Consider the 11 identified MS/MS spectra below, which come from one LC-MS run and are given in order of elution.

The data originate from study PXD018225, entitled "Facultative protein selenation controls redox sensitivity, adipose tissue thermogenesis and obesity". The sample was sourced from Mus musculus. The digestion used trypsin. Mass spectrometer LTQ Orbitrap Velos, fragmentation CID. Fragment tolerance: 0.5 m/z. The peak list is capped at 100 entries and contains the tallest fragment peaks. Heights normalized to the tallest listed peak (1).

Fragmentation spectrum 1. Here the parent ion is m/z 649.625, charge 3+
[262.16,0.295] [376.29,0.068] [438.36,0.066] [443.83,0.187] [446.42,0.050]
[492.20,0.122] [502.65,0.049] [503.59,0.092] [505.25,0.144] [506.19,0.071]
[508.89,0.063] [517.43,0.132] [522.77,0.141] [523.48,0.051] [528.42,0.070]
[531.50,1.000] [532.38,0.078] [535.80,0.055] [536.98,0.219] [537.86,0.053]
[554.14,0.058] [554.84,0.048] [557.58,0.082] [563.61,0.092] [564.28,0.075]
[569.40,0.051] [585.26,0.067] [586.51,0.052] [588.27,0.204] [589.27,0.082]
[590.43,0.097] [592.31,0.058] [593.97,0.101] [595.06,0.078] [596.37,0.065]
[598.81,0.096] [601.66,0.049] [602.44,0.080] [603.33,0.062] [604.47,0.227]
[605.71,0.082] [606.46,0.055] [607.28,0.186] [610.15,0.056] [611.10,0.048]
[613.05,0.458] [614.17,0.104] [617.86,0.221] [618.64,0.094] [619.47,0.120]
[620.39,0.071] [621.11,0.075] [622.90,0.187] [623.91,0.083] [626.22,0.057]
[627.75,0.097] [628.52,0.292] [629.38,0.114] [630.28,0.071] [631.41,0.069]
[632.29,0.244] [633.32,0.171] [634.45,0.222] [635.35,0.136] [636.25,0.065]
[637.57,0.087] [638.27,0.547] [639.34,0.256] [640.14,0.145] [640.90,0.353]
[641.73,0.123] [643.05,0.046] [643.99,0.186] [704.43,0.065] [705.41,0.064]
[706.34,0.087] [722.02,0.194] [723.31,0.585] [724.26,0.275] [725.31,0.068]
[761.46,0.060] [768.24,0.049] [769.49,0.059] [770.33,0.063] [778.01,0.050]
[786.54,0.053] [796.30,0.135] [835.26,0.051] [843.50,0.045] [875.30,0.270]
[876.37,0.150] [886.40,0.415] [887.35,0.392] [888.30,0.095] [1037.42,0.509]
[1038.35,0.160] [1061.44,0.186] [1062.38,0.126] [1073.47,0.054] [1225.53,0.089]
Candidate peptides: {"[+229.1629]-SEGGSGGNWYAM[+15.9949]ENSR": "almost certain, 99%"}
Cleavages seen: 8 of 15
Precursor neutral mass: 1945.853 Da
Order not fixed by the main ion series: S1-G6, A11-M12, S15-R16
Peak annotations:
262.16: y2
376.29: y3
438.36: b8(2+)
443.83: y7(2+)
505.25: y4
531.50: b9(2+)
536.98: y8(2+)
593.97: y9(2+)
613.05: b10(2+)
704.43: b6
722.02: b12(2+)
723.31: y6
724.26: y6 iso1
761.46: b7
843.50: b14(2+)
886.40: y7
1061.44: b9
1062.38: b9 iso1
1225.53: y10-18

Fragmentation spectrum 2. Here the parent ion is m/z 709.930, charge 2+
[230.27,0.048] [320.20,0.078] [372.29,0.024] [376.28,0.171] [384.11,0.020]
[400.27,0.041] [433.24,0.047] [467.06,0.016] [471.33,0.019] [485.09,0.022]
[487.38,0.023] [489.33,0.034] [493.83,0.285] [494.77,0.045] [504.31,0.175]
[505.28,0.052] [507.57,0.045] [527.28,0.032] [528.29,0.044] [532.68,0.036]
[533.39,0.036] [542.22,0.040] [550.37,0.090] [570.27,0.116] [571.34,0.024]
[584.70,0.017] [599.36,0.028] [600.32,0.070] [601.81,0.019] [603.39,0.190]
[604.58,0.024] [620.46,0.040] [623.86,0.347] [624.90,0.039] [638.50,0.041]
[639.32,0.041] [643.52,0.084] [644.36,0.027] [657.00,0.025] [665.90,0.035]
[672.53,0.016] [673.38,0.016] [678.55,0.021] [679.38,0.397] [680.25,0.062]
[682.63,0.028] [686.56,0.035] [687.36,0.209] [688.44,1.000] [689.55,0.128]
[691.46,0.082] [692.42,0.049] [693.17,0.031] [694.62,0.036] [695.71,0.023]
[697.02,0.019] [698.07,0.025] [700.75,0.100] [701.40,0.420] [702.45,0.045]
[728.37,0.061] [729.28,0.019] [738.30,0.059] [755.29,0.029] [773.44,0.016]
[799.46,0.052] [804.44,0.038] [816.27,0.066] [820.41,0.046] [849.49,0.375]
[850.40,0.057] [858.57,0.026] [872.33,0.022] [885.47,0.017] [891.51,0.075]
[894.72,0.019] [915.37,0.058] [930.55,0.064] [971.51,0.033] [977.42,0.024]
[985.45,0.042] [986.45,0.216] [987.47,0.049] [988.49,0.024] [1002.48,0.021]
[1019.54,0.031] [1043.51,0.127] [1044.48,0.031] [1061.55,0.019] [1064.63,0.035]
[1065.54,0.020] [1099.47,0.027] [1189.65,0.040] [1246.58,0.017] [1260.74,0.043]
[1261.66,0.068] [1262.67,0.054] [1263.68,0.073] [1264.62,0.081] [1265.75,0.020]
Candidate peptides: {"[+229.1629]-GLQAEAMLK[+229.1629]": "almost certain, 99%"}
Cleavages seen: 7 of 8
Precursor neutral mass: 1417.845 Da
Order not fixed by the main ion series: G1-L2
Peak annotations:
372.29: a2
376.28: y1
400.27: b2
489.33: y2
528.29: b3
599.36: b4
603.39: y3-17
604.58: y3-17 iso1
620.46: y3
691.46: y4
701.40: precursor-18(2+)
728.37: b5
729.28: b5 iso1
799.46: b6
820.41: y5
891.51: y6
930.55: b7
1019.54: y7
1043.51: b8
1044.48: b8 iso1

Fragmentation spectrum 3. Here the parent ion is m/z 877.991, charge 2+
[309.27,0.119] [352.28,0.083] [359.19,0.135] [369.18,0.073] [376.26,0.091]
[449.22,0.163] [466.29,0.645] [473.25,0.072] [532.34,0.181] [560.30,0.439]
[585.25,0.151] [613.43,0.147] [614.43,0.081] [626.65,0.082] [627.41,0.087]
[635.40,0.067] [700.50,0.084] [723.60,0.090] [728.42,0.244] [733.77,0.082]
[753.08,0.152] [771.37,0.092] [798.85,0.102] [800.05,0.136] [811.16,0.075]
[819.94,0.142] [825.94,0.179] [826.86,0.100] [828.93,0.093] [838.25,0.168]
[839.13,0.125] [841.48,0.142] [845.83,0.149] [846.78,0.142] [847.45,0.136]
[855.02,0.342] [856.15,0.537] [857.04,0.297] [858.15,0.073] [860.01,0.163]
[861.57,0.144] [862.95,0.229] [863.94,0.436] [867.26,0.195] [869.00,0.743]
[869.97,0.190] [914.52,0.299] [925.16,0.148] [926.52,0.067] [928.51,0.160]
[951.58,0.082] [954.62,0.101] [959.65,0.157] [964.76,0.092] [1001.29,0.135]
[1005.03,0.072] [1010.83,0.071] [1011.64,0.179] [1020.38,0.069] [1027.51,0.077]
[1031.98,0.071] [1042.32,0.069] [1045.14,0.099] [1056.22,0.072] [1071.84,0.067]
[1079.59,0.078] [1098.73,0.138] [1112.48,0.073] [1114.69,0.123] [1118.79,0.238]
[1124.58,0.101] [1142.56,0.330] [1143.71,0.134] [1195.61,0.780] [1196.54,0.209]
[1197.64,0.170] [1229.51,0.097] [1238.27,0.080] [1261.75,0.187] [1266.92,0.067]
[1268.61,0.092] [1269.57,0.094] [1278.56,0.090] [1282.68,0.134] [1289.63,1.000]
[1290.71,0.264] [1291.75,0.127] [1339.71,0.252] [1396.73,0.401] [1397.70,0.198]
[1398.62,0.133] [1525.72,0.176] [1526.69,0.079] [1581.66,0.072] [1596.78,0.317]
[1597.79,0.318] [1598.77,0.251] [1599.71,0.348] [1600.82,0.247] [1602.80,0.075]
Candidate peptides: {"[+229.1629]-EGGSPALSTLFPPPR": "almost certain, 99%"}
Cleavages seen: 11 of 14
Precursor neutral mass: 1753.967 Da
Order not fixed by the main ion series: T9-L10, P13-R15
Peak annotations:
359.19: b1
369.18: y3
449.22: y4-17
466.29: y4
473.25: b3
532.34: a4
560.30: b4
613.43: y5
728.42: b6
841.48: b7
869.00: precursor-18(2+)
914.52: y8
928.51: b8
1027.51: y9
1098.73: y10
1124.58: b10-18
1142.56: b10
1143.71: b10 iso1
1195.61: y11
1196.54: y11 iso1
1282.68: y12
1289.63: b11
1290.71: b11 iso1
1339.71: y13
1396.73: y14
1397.70: y14 iso1

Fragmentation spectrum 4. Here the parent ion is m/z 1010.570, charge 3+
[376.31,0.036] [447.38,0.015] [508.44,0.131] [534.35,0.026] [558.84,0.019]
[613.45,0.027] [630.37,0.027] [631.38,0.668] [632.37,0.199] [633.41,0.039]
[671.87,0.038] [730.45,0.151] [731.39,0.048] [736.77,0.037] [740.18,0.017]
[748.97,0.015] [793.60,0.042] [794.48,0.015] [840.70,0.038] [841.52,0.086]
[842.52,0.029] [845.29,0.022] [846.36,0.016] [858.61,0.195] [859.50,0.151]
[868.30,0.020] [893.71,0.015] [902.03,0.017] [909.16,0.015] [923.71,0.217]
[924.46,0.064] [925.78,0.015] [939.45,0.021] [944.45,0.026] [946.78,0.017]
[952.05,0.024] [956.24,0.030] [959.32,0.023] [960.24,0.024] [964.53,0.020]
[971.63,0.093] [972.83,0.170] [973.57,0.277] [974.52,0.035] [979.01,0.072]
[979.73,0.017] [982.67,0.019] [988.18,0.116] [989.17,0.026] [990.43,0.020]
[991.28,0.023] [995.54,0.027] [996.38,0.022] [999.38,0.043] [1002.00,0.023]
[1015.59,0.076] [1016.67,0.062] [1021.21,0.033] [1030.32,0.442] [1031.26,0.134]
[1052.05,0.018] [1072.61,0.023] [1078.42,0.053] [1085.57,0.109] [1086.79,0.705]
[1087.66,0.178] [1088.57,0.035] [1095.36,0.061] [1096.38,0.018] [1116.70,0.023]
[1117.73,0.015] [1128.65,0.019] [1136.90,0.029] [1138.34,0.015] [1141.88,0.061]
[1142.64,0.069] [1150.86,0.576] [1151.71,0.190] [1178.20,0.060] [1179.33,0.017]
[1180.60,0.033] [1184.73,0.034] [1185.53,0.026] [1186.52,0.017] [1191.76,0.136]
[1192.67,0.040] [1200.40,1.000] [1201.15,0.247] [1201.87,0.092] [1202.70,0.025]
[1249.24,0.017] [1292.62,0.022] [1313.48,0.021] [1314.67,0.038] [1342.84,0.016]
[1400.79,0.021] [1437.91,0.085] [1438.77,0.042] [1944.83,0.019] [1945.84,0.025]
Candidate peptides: {"[+229.1629]-LSLK[+229.1629]DTPEENMEVNIQVPSAK[+229.1629]": "almost certain, 99%"}
Cleavages seen: 12 of 20
Precursor neutral mass: 3028.688 Da
Order not fixed by the main ion series: L1-D5, P7-E8, E9-N10, M11-E12, S19-A20
Peak annotations:
376.31: y1
508.44: b5(2+)
534.35: y3
613.45: y4-18
631.38: y4
632.37: y4 iso1
671.87: b8(2+)
730.45: y5
731.39: y5 iso1
793.60: b10(2+)
841.52: y6-17
842.52: y6-17 iso1
858.61: y6
923.71: b12(2+)
971.63: y7
972.83: b13(2+)
1015.59: b5
1016.67: b5 iso1
1030.32: b14(2+)
1085.57: y8
1086.79: b15(2+)
1116.70: b6
1117.73: b6 iso1
1150.86: b16(2+)
1184.73: y9
1200.40: b17(2+)

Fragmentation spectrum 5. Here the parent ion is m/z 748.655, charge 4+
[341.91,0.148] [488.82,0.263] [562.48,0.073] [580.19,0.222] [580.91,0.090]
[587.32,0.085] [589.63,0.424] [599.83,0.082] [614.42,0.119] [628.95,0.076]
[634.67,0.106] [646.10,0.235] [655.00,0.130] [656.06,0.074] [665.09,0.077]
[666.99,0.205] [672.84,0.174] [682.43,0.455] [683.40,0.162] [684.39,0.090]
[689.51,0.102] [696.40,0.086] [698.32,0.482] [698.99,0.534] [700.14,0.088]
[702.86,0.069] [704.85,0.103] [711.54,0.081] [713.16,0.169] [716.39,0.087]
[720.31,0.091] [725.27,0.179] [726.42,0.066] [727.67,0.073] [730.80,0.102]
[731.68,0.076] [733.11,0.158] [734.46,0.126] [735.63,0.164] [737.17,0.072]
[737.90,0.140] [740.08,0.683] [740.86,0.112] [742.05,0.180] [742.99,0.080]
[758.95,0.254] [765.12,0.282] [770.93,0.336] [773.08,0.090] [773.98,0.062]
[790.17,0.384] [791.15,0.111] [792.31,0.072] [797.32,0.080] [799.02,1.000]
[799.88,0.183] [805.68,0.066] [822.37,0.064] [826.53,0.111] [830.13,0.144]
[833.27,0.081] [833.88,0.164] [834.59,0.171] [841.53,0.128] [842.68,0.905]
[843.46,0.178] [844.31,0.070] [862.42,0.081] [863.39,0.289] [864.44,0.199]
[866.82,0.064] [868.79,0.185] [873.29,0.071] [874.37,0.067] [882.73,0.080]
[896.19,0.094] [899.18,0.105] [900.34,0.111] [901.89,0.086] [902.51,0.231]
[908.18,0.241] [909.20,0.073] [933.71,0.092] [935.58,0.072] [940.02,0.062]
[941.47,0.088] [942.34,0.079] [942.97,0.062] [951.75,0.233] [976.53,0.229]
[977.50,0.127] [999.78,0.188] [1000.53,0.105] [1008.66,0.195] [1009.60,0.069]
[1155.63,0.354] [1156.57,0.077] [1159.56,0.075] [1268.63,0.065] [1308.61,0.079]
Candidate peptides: {"[+229.1629]-FEEDIINSMSNSPATSK[+229.1629]PPVTLR": "highly likely, 90%"}
Cleavages seen: 9 of 22
Precursor neutral mass: 2990.591 Da
Order not fixed by the main ion series: F1-I5, S10-N11, P13-T15, S16-K17, P18-R23
Peak annotations:
341.91: y6(2+)
682.43: y6
683.40: y6 iso1
698.32: y11(2+)
742.05: y12(2+)
790.17: b12-18(2+) or y13-18(2+)
799.02: y13(2+) or b12(2+)
842.68: y14(2+)
863.39: b5
864.44: b5 iso1
908.18: y15(2+)
933.71: b15(2+)
951.75: y16(2+)
976.53: b6
977.50: b6 iso1
1008.66: y17(2+)
1155.63: b17(2+)
1159.56: b8-18
1308.61: b9

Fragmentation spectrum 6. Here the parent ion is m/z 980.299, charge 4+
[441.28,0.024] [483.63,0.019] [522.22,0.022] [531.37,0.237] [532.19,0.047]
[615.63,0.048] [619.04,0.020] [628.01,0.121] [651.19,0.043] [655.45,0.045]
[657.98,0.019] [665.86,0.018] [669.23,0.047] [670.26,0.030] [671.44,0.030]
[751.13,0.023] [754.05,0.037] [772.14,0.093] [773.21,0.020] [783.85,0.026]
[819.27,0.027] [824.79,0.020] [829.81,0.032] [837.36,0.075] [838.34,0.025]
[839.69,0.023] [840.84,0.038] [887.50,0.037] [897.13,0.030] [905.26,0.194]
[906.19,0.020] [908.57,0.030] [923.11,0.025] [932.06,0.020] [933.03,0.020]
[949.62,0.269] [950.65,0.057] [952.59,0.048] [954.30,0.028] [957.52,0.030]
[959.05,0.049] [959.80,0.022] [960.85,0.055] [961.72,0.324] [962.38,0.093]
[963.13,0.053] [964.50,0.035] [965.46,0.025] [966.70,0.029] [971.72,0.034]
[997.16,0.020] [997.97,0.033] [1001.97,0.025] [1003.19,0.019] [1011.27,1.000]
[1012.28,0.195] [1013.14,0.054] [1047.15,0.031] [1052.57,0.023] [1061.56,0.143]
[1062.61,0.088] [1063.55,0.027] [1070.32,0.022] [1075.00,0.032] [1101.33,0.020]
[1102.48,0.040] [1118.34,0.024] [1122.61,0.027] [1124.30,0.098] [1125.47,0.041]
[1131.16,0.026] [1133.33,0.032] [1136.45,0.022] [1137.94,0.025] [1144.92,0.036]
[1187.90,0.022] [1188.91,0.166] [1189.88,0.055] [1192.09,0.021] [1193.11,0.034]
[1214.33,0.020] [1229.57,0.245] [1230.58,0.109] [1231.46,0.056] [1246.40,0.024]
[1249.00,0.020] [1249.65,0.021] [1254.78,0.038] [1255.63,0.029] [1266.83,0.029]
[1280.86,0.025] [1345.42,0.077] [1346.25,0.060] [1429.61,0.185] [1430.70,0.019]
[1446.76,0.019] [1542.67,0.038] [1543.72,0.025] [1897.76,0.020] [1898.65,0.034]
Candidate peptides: {"[+229.1629]-LLLEQAK[+229.1629]PTNLELVPEEPSEPAPPLVVDHER": "almost certain, 99%"}
Cleavages seen: 12 of 30
Precursor neutral mass: 3917.167 Da
Order not fixed by the main ion series: L1-K7, P8-E12, P15-E16, P18-S19, P21-A22, P24-V26, V27-D28, H29-R31
Peak annotations:
441.28: y3
531.37: y9(2+)
628.01: b7(2+)
655.45: y5
772.14: y14(2+)
905.26: b12(2+)
949.62: y17(2+)
961.72: b13(2+)
964.50: y8
965.46: y8 iso1
1011.27: b14(2+)
1061.56: y9
1062.61: y9 iso1
1124.30: b16(2+)
1188.91: b17(2+)
1229.57: y11
1230.58: y11 iso1
1254.78: b7
1255.63: b7 iso1
1280.86: b19(2+)
1345.42: b20(2+)
1429.61: b22(2+)
1542.67: y14
1543.72: y14 iso1

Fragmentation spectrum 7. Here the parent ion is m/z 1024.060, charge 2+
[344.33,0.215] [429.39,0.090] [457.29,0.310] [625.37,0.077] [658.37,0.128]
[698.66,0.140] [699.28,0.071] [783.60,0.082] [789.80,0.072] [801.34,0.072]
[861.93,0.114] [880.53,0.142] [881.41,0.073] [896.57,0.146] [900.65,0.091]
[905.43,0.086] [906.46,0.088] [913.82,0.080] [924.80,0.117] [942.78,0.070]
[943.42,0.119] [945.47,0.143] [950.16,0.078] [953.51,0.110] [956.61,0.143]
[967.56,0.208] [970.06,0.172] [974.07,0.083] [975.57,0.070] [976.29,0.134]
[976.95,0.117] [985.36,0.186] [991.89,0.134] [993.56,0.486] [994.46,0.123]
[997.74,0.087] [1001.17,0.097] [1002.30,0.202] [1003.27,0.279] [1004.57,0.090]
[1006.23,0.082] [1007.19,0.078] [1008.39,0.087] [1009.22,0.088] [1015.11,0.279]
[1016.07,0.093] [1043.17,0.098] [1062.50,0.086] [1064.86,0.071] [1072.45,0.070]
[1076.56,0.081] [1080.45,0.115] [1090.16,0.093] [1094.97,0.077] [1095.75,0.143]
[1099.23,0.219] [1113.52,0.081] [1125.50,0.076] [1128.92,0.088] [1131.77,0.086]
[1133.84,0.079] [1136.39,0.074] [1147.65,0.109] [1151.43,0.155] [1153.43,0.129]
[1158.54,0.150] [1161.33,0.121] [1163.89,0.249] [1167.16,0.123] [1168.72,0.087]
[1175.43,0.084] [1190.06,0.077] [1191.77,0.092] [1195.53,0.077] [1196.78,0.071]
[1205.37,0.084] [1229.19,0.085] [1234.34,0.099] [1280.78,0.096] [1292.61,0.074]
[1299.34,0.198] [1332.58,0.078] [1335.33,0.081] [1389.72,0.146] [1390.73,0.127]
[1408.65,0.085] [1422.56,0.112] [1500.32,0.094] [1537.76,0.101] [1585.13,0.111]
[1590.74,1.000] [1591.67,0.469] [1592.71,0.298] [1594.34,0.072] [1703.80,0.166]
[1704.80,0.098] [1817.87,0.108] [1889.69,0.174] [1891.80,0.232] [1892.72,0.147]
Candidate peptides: {"[+229.1629]-NLPAGTLAAEIQETFSR": "almost certain, 99%"}
Cleavages seen: 10 of 16
Precursor neutral mass: 2046.105 Da
Order not fixed by the main ion series: P3-A4, G5-T6, A9-E10, T14-R17
Peak annotations:
344.33: b1
429.39: a2
457.29: b2
625.37: b4
783.60: b6
880.53: y7
881.41: y7 iso1
896.57: b7
967.56: b8
1015.11: precursor-18(2+)
1062.50: y9-18
1080.45: y9
1151.43: y10
1280.78: b11
1408.65: b12
1422.56: y13
1537.76: b13
1590.74: y15
1591.67: y15 iso1
1703.80: y16
1704.80: y16 iso1

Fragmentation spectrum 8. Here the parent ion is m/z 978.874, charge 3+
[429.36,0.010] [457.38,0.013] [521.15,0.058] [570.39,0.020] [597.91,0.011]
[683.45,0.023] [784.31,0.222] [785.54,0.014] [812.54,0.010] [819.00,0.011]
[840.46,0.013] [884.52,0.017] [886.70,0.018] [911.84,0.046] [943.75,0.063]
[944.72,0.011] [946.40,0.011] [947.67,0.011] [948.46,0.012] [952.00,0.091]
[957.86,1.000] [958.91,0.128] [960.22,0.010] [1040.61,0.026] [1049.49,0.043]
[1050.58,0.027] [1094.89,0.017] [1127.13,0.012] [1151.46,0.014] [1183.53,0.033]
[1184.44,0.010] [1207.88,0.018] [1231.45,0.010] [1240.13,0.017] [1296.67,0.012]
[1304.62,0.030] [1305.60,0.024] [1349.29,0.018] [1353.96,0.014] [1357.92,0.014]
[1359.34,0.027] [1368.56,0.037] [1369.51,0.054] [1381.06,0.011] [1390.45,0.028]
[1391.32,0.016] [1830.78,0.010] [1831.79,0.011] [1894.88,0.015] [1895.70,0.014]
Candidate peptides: {"[+229.1629]-NLILK[+229.1629]PGGSLDGM[+15.9949]DMLQNFLQR": "highly likely, 85%"}
Cleavages seen: 5 of 21
Precursor neutral mass: 2933.600 Da
Order not fixed by the main ion series: N1-I3, P6-D11, G12-D14, M15-R22
Peak annotations:
521.15: b5(2+)
570.39: b3
683.45: b4
784.31: b11(2+)
943.75: b14(2+)
1040.61: b5
1049.49: y8
1050.58: y8 iso1
1183.53: y19(2+)
1368.56: y11

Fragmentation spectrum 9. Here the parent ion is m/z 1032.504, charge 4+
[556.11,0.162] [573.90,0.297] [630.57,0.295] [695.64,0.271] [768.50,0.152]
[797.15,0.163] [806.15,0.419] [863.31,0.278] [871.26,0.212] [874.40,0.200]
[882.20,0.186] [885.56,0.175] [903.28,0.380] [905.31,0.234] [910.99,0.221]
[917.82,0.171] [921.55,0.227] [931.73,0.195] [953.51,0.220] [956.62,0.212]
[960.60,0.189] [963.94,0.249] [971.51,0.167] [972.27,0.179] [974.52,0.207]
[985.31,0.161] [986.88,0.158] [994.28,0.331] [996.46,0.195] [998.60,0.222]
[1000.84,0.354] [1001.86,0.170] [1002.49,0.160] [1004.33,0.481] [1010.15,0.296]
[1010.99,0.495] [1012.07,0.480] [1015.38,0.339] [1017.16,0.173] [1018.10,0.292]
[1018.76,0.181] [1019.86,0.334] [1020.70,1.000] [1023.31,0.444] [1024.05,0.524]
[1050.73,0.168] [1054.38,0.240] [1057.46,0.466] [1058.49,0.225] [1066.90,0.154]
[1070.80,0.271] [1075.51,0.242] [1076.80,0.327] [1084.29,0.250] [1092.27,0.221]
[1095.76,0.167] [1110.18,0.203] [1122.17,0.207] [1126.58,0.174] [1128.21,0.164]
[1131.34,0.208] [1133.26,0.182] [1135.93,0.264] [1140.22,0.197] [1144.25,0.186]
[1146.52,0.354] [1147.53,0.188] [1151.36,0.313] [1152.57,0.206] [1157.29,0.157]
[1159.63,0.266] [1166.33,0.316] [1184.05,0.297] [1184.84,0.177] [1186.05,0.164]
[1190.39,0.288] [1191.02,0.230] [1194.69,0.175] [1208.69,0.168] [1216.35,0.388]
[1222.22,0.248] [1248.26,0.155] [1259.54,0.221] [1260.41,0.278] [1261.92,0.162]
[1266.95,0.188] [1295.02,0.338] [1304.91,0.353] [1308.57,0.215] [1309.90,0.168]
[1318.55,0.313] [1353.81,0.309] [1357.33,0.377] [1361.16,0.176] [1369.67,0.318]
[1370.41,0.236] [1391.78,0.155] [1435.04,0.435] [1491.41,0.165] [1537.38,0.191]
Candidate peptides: {"[+229.1629]-NIGNAGFNEIMEC[+125.0477]C[+125.0477]LPSEDPVK[+229.1629]PNPGSDMIAR": "highly likely, 90%"}
Cleavages seen: 11 of 31
Precursor neutral mass: 4125.987 Da
Order not fixed by the main ion series: N1-F7, N8-E9, M11-E12, S17-D19, P20-V21, N24-R32
Peak annotations:
806.15: y13(2+)
903.28: b7
960.60: y9
971.51: y16(2+)
1019.86: y17(2+)
1057.46: y10
1058.49: y10 iso1
1076.80: y18(2+)
1146.52: b9
1147.53: b9 iso1
1259.54: b10
1304.91: y20(2+)
1357.33: b21(2+)
1435.04: y22(2+)
1491.41: y23(2+)

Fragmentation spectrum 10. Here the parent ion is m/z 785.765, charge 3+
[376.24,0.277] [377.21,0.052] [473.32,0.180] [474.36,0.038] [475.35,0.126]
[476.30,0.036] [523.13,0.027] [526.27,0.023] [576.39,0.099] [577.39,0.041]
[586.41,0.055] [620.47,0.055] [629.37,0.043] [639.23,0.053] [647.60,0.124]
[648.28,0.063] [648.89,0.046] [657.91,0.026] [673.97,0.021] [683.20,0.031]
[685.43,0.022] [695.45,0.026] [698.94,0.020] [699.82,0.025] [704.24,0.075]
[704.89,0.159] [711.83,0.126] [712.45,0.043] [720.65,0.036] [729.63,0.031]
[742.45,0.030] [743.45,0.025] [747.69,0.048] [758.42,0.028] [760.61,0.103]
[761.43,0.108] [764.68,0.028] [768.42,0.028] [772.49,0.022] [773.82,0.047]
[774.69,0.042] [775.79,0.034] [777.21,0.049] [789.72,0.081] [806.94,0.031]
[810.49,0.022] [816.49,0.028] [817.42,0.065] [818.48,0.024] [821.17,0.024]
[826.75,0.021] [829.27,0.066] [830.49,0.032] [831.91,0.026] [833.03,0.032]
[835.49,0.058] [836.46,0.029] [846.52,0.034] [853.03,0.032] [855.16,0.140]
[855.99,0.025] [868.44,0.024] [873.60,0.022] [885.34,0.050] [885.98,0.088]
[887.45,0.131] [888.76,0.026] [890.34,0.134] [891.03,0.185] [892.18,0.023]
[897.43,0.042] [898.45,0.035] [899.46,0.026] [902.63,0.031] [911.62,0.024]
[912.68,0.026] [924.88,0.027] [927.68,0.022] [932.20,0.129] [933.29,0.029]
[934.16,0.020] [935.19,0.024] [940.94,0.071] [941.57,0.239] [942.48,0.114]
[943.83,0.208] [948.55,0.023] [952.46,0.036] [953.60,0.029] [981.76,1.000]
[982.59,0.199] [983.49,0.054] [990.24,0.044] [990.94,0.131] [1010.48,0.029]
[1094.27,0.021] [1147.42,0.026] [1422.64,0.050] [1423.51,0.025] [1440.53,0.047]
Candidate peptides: {"[+229.1629]-NYIPDEADFLLGMATVK[+229.1629]": "almost certain, 99%"}
Cleavages seen: 9 of 16
Precursor neutral mass: 2354.273 Da
Order not fixed by the main ion series: N1-I3, P4-D8, F9-L10
Peak annotations:
376.24: y1
377.21: y1 iso1
475.35: y2
476.30: y2 iso1
576.39: y3
577.39: y3 iso1
620.47: b3
647.60: y4
760.61: y5-18 or b11(2+)
789.72: b12(2+)
835.49: y6
836.46: y6 iso1
855.16: b13(2+)
890.34: b14(2+)
932.20: b15-18(2+)
948.55: y7
981.76: b16-18(2+)
990.94: b16(2+)
1147.42: b8

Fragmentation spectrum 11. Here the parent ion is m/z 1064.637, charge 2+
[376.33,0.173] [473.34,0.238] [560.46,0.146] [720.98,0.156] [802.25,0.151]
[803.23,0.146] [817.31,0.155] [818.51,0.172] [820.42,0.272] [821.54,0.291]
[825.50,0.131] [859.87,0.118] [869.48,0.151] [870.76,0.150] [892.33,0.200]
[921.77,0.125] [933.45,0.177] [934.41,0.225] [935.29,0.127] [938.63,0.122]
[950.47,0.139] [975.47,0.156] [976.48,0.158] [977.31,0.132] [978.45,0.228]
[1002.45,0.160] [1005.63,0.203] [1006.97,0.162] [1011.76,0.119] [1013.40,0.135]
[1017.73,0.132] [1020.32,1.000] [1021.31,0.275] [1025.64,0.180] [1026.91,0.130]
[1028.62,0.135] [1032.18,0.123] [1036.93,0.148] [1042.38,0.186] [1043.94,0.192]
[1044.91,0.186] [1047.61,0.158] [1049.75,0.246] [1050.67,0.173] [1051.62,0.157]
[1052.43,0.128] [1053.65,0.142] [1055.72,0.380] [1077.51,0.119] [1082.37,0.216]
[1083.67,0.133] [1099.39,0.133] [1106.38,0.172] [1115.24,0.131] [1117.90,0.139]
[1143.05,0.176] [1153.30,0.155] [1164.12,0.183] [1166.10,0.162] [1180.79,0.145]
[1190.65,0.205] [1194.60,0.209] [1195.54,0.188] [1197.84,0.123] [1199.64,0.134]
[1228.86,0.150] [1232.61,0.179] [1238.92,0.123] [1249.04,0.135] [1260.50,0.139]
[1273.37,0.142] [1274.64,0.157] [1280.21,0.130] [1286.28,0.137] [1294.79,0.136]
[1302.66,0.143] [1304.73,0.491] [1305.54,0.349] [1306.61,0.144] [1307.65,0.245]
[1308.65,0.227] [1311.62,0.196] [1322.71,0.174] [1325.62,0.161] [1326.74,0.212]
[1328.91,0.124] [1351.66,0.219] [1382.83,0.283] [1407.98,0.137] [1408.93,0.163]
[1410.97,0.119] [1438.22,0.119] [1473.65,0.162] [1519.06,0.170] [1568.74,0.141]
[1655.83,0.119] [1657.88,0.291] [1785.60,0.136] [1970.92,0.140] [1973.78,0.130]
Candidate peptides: {"[+229.1629]-QLPQEIIFLAWSPK[+229.1629]": "almost certain, 99%"}
Cleavages seen: 9 of 13
Precursor neutral mass: 2127.259 Da
Order not fixed by the main ion series: Q1-L2, P3-E5, F8-L9
Peak annotations:
376.33: y1
473.34: y2
560.46: y3
817.31: y5
825.50: b5
938.63: b6
1055.72: precursor-18(2+)
1077.51: y7
1190.65: y8
1294.79: b9-17
1311.62: b9
1382.83: b10
1568.74: b11
1655.83: b12
1657.88: y12